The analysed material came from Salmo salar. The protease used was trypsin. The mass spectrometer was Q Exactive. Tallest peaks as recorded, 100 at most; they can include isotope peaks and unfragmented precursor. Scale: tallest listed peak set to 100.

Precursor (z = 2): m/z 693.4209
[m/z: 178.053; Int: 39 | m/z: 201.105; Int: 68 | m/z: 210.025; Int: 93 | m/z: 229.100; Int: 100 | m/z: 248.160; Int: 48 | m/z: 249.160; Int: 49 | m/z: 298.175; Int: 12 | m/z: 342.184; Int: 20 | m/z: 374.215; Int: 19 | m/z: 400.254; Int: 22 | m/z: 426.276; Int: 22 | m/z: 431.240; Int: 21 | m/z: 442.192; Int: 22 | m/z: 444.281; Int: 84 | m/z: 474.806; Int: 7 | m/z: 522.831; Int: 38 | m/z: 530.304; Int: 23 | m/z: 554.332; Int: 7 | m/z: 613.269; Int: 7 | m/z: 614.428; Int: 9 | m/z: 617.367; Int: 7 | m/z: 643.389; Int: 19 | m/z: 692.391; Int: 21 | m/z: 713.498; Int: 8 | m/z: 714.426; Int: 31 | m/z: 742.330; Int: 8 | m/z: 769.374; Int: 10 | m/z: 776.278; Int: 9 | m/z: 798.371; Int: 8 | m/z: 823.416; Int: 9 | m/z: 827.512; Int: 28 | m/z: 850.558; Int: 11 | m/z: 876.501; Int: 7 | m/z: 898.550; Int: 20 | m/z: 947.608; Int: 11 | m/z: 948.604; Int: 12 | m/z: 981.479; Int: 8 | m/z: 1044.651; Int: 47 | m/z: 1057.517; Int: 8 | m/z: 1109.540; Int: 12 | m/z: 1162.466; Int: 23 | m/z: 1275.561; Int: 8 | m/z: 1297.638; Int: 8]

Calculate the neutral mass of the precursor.
In daltons, 1384.827, from (m/z − 1.00728) × 2.

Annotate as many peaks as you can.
[(229.100, "b2"), (201.105, "a2"), (1044.651, "y10"), (522.831, "y10^2"), (431.240, "PPHV internal"), (342.184, "b3"), (643.389, "PPHVVL internal"), (948.604, "y9 iso1"), (850.558, "y8"), (947.608, "y9"), (614.428, "y6"), (713.498, "y7")]

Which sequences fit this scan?
PMLPPHVVLAIAK
Estimated confidence: 0.99
Not ruled out: none

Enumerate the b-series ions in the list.
b2 and b3.

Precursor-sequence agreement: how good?
m/z calculated: 693.4205. Resulting error: +0.6 ppm.

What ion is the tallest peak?
Ion: b2. m/z: 229.100. Corresponds to the first 2 residues (PM), charge 1+.